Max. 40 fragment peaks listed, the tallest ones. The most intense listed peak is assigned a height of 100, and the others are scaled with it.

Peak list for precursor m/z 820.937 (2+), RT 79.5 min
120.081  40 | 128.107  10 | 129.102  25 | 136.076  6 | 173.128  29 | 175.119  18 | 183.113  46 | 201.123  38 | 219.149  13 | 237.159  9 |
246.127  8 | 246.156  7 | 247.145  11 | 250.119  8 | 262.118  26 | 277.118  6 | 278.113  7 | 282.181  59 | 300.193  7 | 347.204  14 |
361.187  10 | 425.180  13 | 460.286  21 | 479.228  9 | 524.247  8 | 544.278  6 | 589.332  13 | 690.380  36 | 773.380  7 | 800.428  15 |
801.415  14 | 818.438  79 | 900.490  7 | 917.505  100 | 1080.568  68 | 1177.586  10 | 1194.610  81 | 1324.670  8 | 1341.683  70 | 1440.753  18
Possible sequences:
1. VTVFNYVQTELTAR | very high
Modified residues: none | Matched intensity: 91% | Cleavages seen: 12 of 13 | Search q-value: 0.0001 | Source protein: NTR domain-containing protein (DPMN_172131, A0A9D4E2J1) | Location: 862-875 | Measured neutral mass: 1639.859 Da | Order not shown by the fragments: V1-T2
What each peak is:
120.081  40 = F immonium | 128.107  10 = none | 129.102  25 = none | 136.076  6 = Y immonium | 173.128  29 = a2 | 175.119  18 = y1 | 183.113  46 = b2-H2O | 201.123  38 = b2 | 219.149  13 = int VF-CO | 237.159  9 = none |
246.127  8 = none | 246.156  7 = y2 | 247.145  11 = int VF | 250.119  8 = int NY-CO | 262.118  26 = int FN | 277.118  6 = none | 278.113  7 = int NY | 282.181  59 = b3-H2O | 300.193  7 = b3 | 347.204  14 = y3 |
361.187  10 = int VFN | 425.180  13 = int FNY | 460.286  21 = y4 | 479.228  9 = none | 524.247  8 = int VFNY | 544.278  6 = b5-NH3 | 589.332  13 = y5 | 690.380  36 = y6 | 773.380  7 = none | 800.428  15 = y7-H2O |
801.415  14 = y7-NH3 | 818.438  79 = y7 | 900.490  7 = none | 917.505  100 = y8 | 1080.568  68 = y9 | 1177.586  10 = y10-NH3 | 1194.610  81 = y10 | 1324.670  8 = none | 1341.683  70 = y11 | 1440.753  18 = y12

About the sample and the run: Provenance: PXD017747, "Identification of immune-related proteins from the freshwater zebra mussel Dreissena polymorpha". The sample was sourced from Dreissena polymorpha. Digest: trypsin. The instrument in this experiment was Q Exactive HF.